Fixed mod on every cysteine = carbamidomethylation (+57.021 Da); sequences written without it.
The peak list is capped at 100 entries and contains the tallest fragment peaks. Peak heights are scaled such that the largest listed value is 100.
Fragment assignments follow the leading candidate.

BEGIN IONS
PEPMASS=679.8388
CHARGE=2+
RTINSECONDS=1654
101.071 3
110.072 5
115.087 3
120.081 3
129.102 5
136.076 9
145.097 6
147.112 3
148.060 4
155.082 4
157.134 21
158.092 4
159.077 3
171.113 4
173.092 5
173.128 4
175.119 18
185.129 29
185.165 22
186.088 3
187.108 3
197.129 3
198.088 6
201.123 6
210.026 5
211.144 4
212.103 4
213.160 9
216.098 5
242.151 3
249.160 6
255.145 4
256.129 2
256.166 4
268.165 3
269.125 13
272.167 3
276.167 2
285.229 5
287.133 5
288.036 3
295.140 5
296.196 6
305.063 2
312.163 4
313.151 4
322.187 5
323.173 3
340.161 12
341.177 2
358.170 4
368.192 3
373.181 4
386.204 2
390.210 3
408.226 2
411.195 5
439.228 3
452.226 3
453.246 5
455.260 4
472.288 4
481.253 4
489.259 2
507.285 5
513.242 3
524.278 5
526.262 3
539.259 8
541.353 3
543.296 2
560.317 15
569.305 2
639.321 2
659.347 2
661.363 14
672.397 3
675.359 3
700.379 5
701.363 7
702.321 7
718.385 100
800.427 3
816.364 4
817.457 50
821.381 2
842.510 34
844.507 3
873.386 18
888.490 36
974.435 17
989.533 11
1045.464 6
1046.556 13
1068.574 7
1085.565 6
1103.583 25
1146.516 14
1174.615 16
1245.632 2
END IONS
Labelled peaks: y1 +R at 175.119, y3 +NY at 452.226, y4 +S at 539.259, y5 +Y at 702.321, y6 +N at 816.364, y7 +G at 873.386, y8 +T at 974.435, y9 +A at 1045.464, y10 +T at 1146.516, b2 +LV at 213.160, y1-NH3 at 158.092, b3-H2O at 296.196, a2 at 185.165, imm(Y) at 136.076
Peptide candidates:
#1 LVTATGNYSNYR - very strong, 99%
Chemical formula: C59H91N17O20; Theoretical neutral mass: 1357.6626 Da; Precursor error: +0.3 ppm; Explained intensity: 18%; Bond coverage: 9 of 11; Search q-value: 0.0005; Taxon: Mus musculus; Observed mass: 1357.663 Da; Termini: one end was not made by the enzyme

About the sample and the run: The material is from Mus musculus. The protease used was trypsin. Mass spectrometer used: Q Exactive HF.